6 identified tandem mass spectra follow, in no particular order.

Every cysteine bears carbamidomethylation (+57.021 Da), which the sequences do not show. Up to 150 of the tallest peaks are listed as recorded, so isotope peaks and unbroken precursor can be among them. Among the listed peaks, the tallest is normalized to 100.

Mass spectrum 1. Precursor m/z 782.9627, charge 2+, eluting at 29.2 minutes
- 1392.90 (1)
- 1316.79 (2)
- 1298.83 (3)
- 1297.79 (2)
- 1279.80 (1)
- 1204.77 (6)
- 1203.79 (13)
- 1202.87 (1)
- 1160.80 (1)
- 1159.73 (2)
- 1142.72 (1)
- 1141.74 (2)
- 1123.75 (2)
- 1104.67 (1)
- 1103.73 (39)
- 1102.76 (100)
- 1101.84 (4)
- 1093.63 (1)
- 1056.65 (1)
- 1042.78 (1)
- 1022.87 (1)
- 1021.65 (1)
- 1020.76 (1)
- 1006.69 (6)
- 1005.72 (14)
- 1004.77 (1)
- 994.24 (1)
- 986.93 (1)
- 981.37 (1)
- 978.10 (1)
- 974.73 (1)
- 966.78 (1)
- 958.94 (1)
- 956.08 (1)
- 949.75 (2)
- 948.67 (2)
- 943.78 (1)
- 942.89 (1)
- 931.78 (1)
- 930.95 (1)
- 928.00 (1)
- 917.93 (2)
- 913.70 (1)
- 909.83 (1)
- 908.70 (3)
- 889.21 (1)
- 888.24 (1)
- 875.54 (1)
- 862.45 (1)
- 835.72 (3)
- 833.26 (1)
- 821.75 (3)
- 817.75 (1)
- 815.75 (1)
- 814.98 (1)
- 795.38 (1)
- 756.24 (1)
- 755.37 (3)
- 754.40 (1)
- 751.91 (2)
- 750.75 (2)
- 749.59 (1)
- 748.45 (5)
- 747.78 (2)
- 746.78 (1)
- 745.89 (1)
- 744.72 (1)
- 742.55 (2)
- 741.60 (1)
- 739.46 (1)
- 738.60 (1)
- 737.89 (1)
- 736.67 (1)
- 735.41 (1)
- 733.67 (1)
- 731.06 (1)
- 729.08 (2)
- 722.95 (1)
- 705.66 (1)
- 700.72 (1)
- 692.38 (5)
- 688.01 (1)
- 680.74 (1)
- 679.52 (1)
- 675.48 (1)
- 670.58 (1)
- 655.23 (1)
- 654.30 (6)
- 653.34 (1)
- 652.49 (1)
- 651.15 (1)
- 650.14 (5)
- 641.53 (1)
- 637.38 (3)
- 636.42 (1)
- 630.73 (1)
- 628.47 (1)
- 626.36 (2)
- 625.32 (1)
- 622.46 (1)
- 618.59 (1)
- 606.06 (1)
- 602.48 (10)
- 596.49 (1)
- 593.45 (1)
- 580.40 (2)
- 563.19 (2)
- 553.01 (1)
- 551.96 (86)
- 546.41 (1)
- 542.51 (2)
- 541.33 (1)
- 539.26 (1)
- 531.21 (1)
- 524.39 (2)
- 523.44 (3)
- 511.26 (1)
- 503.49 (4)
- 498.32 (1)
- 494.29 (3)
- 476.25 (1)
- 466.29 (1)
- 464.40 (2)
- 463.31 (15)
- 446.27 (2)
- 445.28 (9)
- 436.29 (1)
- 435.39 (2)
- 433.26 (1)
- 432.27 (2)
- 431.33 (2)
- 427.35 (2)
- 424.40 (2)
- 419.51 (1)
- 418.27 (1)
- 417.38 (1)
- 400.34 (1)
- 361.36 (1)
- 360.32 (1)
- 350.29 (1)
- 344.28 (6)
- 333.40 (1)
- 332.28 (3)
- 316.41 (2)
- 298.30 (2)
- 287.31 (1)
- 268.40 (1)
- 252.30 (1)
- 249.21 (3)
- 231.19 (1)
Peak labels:
- y(5), 523.44
- y(8) +AQV, 821.75
- y(9) +S, 908.70
- y(10) +P, 1005.72
- y(10)(2+), 503.49
- y(11) +P, 1102.76
- y(11)(2+), 551.96
- y(12) +T, 1203.79
- y(12)(2+), 602.48
- y(13) +I, 1316.79
- b(2) +FT, 249.21
- b(4) +IT, 463.31
- y(13)-H2O, 1298.83
- b(3)-H2O, 344.28
- b(4)-H2O, 445.28
- a(4), 435.39
- b(4)-H2O isotope, 446.27
- b(4) isotope, 464.40
- y(9) isotope, 909.83
- y(10) isotope, 1006.69
- y(11) isotope, 1103.73
- y(12) isotope, 1204.77
Plausible peptides:
1) FTITPPSAQVVGVLK(+8.01), 0.99
Modified residues: a heavy SILAC label on K15 | Calculated monoisotopic mass: 1563.9116 Da | Error: -0.5 ppm | Explained intensity: 65% | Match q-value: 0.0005 | Stretches of unproven order: F1-T2, A8-V10, V11-K15

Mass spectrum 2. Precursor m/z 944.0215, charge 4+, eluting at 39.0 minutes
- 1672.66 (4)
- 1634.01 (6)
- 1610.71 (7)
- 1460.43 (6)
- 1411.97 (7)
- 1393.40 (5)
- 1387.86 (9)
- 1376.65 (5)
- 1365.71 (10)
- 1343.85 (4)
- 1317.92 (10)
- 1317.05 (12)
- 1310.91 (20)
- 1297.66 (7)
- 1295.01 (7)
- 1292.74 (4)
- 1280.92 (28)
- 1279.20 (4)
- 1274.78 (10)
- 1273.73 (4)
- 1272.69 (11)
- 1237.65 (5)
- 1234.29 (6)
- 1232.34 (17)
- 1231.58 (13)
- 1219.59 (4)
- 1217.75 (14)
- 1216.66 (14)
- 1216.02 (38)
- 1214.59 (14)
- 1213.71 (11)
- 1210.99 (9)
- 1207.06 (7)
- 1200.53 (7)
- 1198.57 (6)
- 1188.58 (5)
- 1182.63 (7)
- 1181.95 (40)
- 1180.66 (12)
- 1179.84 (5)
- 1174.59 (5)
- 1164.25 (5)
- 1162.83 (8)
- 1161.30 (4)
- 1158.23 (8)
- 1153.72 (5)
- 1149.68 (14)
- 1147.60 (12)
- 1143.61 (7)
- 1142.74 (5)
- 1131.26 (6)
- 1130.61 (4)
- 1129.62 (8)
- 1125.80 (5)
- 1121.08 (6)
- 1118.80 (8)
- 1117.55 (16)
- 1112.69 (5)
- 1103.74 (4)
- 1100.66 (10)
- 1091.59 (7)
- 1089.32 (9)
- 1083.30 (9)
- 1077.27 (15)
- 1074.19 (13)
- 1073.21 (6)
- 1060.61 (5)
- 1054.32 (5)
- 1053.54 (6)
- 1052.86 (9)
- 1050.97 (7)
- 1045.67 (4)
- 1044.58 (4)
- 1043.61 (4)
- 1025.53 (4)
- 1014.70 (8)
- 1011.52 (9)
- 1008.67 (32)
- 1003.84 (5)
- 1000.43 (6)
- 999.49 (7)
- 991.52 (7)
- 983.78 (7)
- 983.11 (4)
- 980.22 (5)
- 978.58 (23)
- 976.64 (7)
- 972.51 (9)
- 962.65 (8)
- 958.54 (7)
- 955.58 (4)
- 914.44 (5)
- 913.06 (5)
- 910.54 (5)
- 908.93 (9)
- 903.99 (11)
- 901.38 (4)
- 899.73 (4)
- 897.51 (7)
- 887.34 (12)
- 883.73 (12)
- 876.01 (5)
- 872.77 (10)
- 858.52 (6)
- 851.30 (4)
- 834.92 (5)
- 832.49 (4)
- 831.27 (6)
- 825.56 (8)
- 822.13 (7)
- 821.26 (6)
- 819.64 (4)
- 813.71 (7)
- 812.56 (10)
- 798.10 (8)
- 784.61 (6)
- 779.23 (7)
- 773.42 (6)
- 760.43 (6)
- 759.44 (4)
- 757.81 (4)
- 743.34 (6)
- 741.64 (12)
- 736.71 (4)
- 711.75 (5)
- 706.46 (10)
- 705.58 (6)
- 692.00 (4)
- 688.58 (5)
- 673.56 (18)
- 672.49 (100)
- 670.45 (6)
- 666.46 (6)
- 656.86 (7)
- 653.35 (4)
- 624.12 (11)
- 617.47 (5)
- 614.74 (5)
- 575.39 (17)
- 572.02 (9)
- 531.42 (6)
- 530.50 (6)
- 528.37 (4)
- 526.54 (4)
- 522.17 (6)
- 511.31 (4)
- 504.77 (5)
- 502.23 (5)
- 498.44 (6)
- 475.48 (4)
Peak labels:
- y(7), 858.52
- y(8) +P, 955.58
- y(9) +P, 1052.86
- y(10) +P, 1149.68
- y(10)(2+), 575.39
- y(11)(2+) +P, 624.12
- y(12) +P, 1343.85
- y(12)(2+), 672.49
- y(16)(2+), 872.77
- y(21)(2+), 1117.55
- y(22)(2+) +E, 1181.95
- y(23)(2+) +V, 1231.58
- y(24)(2+) +V, 1280.92
- y(26)(2+) +VA, 1365.71
- b(12), 901.38
- b(13) +A, 972.51
- b(14) +A, 1043.61
- b(15)(2+) +V, 572.02
- b(16) +A, 1213.71
- b(28)(2+), 1216.02
Plausible peptides:
1) GSSGASVAAAAAAAVAVVESMVTATEVAPPPPPVEVPIR(+10.01)K(+8.01), 0.90
Modified residues: a heavy SILAC label on R39 and a heavy SILAC label on K40 | Calculated monoisotopic mass: 3772.0200 Da | Error: +9.8 ppm | Explained intensity: 27% | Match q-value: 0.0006 | Stretches of unproven order: G1-A12, S20-A24, T25-A28, V34-K40

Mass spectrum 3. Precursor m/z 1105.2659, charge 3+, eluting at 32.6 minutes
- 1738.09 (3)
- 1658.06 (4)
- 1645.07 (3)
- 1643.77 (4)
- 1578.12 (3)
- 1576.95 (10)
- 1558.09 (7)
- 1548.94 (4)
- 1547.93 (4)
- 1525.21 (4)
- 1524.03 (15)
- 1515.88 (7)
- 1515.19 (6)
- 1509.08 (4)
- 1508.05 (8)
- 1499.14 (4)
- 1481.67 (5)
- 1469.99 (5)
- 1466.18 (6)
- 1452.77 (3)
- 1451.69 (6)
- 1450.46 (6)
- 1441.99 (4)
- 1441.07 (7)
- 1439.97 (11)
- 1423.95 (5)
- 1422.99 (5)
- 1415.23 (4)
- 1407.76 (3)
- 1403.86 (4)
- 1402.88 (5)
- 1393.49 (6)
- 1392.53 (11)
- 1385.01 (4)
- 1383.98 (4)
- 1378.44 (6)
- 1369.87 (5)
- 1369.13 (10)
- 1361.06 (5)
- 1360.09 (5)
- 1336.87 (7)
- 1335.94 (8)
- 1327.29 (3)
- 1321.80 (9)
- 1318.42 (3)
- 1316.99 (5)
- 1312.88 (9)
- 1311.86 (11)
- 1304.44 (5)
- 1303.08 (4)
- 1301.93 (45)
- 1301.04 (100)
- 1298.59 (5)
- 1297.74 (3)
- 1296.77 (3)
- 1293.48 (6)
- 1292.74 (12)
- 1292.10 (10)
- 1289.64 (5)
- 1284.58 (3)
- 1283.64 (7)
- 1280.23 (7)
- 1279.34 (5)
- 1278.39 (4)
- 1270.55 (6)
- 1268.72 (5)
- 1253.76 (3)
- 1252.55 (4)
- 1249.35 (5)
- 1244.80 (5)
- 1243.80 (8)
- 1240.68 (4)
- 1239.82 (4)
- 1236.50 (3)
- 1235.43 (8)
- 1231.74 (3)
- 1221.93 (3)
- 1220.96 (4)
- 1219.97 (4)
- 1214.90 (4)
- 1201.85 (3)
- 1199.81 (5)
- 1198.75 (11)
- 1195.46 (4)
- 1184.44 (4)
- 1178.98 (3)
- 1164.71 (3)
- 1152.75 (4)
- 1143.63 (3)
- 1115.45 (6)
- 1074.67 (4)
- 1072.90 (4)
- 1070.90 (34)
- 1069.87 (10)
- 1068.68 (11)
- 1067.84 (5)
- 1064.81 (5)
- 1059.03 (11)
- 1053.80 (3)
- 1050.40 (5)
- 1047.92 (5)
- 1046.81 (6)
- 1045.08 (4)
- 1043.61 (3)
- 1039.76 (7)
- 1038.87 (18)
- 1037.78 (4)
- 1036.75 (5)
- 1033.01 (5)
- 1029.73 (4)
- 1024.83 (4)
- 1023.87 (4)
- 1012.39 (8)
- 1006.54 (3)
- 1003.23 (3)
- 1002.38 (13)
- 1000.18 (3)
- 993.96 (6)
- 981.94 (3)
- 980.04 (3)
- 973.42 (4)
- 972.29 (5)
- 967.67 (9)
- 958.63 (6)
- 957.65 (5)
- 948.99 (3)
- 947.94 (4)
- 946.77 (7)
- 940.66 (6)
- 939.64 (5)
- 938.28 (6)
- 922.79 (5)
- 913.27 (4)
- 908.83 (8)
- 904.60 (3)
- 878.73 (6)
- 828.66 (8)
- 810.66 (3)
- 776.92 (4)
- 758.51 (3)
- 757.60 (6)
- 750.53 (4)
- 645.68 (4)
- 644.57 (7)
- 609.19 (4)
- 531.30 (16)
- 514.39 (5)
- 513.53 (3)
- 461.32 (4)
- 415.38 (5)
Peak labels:
- y(4), 531.30
- y(6) +LI, 757.60
- y(7) +A, 828.66
- y(8) +E, 957.65
- y(10) +IQ, 1198.75
- y(11) +L, 1311.86
- y(12) +Q, 1439.97
- y(13) +H, 1576.95
- y(22)(2+), 1301.04
- y(23)(2+) +K(+8.01), 1369.13
- y(24)(3+) +Y, 967.67
- b(11), 1239.82
- b(15), 1738.09
- b(17)(2+) +HQ, 1002.38
- b(18)(2+) +L, 1059.03
- b(24)(2+), 1392.53
- y(8)-H2O, 939.64
- y(9)-NH3, 1068.68
- y(6) isotope, 758.51
- y(10) isotope, 1199.81
- y(11) isotope, 1312.88
- y(12) isotope, 1441.07
- y(13) isotope, 1578.12
Plausible peptides:
1) SIVDYK(+8.01)PSLDLLEQQHQLIQEALIFDNK(+8.01), 0.99
Modified residues: a heavy SILAC label on K6 and a heavy SILAC label on K28 | Calculated monoisotopic mass: 3312.7577 Da | Error: +5.5 ppm | Explained intensity: 28% | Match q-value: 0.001 | Stretches of unproven order: S1-D4, P7-L11, L12-Q15, I19-Q20, F25-K28

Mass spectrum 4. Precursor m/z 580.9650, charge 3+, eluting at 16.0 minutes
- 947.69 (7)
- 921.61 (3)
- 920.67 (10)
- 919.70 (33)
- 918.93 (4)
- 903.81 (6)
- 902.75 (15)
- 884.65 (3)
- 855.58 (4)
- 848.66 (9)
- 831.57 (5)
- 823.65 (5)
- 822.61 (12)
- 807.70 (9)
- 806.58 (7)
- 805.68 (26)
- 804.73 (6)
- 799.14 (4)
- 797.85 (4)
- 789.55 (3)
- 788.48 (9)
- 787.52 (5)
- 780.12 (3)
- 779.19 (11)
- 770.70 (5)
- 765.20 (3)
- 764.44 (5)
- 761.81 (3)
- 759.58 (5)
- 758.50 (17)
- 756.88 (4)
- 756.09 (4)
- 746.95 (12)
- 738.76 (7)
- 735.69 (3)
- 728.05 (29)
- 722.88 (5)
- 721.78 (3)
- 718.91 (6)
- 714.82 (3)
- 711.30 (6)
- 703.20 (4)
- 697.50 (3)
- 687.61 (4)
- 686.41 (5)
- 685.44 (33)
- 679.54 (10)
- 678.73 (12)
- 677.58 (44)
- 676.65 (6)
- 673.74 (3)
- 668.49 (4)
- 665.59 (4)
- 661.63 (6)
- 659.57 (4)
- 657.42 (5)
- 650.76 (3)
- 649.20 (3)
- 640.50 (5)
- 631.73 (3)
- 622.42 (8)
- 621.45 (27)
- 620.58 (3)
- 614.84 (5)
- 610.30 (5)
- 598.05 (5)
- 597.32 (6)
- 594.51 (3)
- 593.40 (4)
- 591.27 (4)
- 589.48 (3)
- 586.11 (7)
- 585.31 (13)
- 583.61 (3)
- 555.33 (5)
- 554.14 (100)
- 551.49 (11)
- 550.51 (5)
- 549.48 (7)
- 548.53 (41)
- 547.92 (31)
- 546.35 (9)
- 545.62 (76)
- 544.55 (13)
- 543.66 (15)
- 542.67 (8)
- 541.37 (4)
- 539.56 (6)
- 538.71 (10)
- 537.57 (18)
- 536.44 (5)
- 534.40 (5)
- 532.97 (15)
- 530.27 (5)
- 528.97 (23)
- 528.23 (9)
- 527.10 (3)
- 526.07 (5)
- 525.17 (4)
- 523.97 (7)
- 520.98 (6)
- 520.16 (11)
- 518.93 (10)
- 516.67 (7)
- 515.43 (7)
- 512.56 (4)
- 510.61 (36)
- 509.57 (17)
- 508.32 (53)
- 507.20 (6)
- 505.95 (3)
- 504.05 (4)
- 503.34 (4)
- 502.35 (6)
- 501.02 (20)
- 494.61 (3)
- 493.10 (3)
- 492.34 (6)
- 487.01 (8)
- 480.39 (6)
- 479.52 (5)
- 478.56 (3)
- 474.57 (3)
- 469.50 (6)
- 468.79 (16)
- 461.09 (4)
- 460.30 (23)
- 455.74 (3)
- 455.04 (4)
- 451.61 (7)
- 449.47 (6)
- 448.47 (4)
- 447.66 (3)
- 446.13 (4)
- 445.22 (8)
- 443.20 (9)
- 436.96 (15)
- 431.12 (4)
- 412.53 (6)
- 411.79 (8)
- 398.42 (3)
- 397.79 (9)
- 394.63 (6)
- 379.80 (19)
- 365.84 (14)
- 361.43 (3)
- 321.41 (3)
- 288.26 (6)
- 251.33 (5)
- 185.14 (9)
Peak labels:
- y(1) +R(+10.01), 185.14
- y(2) +K(+8.01), 321.41
- y(3) +Q, 449.47
- y(4) +V, 548.53
- y(5) +E, 677.58
- y(6) +Q, 805.68
- y(7) +N, 919.70
- y(8)(2+) +H, 528.97
- b(3) +R(+10.01)M(+15.99)E, 443.20
- b(5) +EL, 685.44
- b(6) +H, 822.61
- b(6)(2+), 411.79
- b(8)(2+) +NQ, 532.97
- b(12)(2+) or y(12)-H2O(2+), 779.19
- y(4) isotope, 549.48
- y(5) isotope, 678.73
- b(5) isotope, 686.41
- y(6) isotope, 806.58
- b(6) isotope, 823.65
- y(7) isotope, 920.67
Plausible peptides:
1) R(+10.01)M(+15.99)EELHNQEVQK(+8.01)R(+10.01), 0.99
Modified residues: a heavy SILAC label on R1, oxidation on M2, a heavy SILAC label on K12 and a heavy SILAC label on R13 | Calculated monoisotopic mass: 1739.8731 Da | Error: +0.0 ppm | Explained intensity: 22% | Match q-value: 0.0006 | Stretches of unproven order: R1-E3, E4-L5

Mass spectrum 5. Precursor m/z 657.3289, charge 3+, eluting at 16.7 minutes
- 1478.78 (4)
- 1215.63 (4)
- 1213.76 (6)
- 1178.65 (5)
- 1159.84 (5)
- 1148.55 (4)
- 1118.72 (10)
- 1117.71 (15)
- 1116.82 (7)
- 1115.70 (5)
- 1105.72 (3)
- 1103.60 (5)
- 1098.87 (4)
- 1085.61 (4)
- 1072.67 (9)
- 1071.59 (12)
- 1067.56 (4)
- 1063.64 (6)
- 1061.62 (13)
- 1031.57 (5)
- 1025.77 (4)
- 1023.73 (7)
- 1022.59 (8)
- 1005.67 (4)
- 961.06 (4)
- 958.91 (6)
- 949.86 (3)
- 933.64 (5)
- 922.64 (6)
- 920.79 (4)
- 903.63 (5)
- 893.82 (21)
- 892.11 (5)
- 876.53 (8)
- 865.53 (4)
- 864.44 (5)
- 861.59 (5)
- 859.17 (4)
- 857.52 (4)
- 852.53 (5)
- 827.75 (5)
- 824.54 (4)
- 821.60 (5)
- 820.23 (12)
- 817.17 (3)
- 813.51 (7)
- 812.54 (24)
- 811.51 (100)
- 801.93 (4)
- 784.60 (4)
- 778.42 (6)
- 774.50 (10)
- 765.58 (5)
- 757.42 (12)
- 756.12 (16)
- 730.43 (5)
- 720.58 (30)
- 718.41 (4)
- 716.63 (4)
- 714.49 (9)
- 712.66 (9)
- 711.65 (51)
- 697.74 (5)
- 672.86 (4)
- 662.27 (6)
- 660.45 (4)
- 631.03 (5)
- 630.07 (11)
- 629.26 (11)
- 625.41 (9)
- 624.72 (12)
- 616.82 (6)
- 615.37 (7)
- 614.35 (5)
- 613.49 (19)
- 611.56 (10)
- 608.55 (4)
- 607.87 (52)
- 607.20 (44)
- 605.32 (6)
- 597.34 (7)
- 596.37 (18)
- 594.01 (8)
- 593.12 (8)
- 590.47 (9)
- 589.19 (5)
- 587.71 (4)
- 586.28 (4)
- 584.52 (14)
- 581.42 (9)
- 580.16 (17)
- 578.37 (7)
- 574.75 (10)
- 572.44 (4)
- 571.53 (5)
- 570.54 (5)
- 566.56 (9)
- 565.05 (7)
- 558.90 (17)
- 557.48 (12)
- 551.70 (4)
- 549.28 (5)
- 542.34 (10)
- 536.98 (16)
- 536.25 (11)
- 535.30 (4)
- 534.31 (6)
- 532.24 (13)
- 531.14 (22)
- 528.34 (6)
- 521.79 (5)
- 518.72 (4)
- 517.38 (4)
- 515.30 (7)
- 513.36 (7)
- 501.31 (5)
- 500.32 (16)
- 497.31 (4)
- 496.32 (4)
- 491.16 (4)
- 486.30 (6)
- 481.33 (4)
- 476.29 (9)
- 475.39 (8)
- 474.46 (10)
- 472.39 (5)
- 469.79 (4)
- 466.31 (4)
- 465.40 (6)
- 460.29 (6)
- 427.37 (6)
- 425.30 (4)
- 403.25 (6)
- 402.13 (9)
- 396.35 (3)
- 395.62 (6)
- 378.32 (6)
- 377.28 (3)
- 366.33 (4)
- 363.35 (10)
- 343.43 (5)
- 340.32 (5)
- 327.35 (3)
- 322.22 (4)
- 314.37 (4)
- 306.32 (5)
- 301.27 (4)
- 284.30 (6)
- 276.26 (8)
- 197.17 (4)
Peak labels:
- y(8), 714.49
- y(9) +P, 811.51
- y(12)(2+) +PAH, 558.90
- y(13) +P, 1213.76
- y(13)(2+), 607.20
- y(15)(2+) +EP, 720.58
- y(16)(2+) +A, 756.12
- y(17)(2+) +Q, 820.23
- y(18)(2+) +M(+15.99), 893.82
- y(18)(3+), 596.37
- b(4), 460.29
- b(5) +A, 531.14
- b(6) +E, 660.45
- b(7) +P, 757.42
- b(9)(2+) +PP, 476.29
- b(10) +A, 1022.59
- b(11)(2+) +H, 580.16
- b(12)(2+) +P, 629.26
- y(7)-H2O, 625.41
- y(15)-H2O(2+), 711.65
- y(9) isotope, 812.54
Plausible peptides:
1) SPM(+15.99)QAEPPPAHPAAAASTSK(+8.01), 0.98
Modified residues: oxidation on M3 and a heavy SILAC label on K20 | Calculated monoisotopic mass: 1968.9455 Da | Error: +9.8 ppm | Explained intensity: 34% | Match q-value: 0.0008 | Stretches of unproven order: S1-P2, A13-K20

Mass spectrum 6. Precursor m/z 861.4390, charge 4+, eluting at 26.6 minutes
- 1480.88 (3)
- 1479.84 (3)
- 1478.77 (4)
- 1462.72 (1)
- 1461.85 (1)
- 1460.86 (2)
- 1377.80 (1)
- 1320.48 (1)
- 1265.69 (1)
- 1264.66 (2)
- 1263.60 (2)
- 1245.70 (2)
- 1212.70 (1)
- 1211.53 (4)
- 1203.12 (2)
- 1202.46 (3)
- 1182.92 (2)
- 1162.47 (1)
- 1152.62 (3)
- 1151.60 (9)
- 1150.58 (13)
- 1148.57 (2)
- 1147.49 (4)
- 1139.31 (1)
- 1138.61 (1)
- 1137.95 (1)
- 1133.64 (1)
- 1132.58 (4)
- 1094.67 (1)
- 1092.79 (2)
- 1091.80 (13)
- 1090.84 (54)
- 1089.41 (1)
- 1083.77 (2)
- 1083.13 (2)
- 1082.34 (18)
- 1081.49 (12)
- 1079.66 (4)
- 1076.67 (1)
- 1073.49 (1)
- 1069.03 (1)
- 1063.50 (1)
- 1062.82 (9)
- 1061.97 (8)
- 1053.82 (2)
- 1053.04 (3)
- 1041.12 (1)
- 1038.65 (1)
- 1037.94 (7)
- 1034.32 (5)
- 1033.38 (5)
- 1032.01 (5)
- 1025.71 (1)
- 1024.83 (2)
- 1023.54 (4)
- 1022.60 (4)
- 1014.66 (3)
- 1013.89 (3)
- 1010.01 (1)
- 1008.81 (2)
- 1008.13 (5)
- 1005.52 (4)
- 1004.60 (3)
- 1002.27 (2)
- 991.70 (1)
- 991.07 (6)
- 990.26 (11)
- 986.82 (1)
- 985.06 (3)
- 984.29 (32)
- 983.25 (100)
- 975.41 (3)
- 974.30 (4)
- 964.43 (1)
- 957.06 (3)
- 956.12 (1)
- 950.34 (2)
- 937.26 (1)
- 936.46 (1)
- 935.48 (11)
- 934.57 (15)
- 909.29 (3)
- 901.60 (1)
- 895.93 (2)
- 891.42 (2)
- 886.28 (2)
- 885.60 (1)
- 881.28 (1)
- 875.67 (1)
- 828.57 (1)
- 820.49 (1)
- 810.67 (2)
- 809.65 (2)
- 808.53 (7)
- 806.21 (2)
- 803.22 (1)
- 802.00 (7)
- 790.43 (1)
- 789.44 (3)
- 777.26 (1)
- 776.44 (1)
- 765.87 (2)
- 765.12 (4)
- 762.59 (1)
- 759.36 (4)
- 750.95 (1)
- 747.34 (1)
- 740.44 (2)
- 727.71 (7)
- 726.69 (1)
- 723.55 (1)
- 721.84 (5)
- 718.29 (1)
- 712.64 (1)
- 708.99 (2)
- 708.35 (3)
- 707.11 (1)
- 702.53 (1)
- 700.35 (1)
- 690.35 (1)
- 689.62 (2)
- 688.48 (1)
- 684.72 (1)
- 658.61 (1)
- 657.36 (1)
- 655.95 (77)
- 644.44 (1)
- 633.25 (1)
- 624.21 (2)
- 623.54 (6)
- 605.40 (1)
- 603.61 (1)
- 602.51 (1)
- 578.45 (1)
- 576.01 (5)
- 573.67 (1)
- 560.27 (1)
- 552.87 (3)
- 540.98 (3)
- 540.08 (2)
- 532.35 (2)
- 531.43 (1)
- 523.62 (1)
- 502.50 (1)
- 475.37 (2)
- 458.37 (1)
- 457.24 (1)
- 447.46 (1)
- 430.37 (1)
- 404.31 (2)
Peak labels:
- y(4), 532.35
- y(17)(2+), 934.57
- y(18)(2+) +P, 983.25
- y(18)(3+), 655.95
- y(20)(2+) +GT, 1061.97
- y(21)(2+) +G, 1090.84
- y(29)(3+), 990.26
- b(9), 909.29
- b(10) +I, 1022.60
- b(11) +G, 1079.66
- b(12) +A, 1150.58
- b(16), 1478.77
- b(9)-H2O, 891.42
- b(10)-NH3, 1005.52
- b(12)-H2O, 1132.58
- y(21)-H2O(2+) or b(33)-NH3(3+), 1081.49
- b(12)-H2O isotope, 1133.64
- b(12) isotope, 1151.60
- b(16) isotope, 1479.84
Plausible peptides:
1) FGQAATM(+15.99)EGIGAIGGTPPAFNR(+10.01)PAPGAEFAPNK(+8.01)R(+10.01), 0.99
Modified residues: oxidation on M7, a heavy SILAC label on R22, a heavy SILAC label on K33 and a heavy SILAC label on R34 | Calculated monoisotopic mass: 3441.7246 Da | Error: +0.7 ppm | Explained intensity: 49% | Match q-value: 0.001 | Stretches of unproven order: F1-A5, T6-G9, G15-T16, P18-A30, P31-R34

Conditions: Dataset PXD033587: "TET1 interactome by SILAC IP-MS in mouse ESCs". The sample comes from Mus musculus. Recorded for this sample: material: embryonic stem cells; silac mix: empty vector IP (light) vs Tet1 FLAG IP (heavy). The peptides come from proteins digested with trypsin. The instrument was LTQ Orbitrap Velos, and the fragmentation method was CID. Fragment masses are of low resolution, good to about 0.5 m/z.